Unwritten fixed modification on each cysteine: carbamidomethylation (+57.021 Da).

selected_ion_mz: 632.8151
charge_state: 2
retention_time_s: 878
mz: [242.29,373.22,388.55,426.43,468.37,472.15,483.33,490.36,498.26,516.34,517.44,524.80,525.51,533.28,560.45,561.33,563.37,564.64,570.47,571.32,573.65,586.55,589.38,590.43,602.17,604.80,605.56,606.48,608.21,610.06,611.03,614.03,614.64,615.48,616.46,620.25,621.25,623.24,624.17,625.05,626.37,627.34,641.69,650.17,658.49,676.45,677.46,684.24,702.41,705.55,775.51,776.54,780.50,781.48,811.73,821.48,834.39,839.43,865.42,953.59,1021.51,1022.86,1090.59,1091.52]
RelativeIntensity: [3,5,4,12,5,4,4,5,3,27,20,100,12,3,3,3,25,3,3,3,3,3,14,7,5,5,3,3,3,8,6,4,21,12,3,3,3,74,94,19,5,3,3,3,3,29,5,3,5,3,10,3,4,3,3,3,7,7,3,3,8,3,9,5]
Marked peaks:
m/z 426.43: y3 +NHR
m/z 563.37: y4 +H
m/z 676.45: y5 +L
m/z 775.51: y6 +V
m/z 524.80: y8^2+ +CL
m/z 490.36: b4
m/z 589.38: b5 +V
m/z 702.41: b6 +L
m/z 839.43: b7 +H
m/z 953.59: b8 +N
m/z 1090.59: b9 +H
m/z 571.32: b5-H2O
m/z 821.48: b7-H2O
m/z 561.33: a5
m/z 624.17: p-H2O^2+
m/z 590.43: b5 M+1
m/z 677.46: y5 M+1
m/z 776.54: y6 M+1
m/z 1091.52: b9 M+1
Putative peptide: TDCLVLHNHR (99%)
Error: +1.1 ppm | Share of listed intensity explained: 51% | Bonds covered: 7 of 9 | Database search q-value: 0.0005 | Measured neutral mass: 1263.616 Da | Order not fixed by the main ion series: T1-D2, C3-L4

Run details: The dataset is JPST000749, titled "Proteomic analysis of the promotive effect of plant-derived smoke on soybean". The sample: organism: Glycine max (soybean). The protein sample was treated with trypsin for digestion. The instrument used was LTQ Orbitrap. Low-resolution MS/MS; allow 0.5 m/z on fragment masses.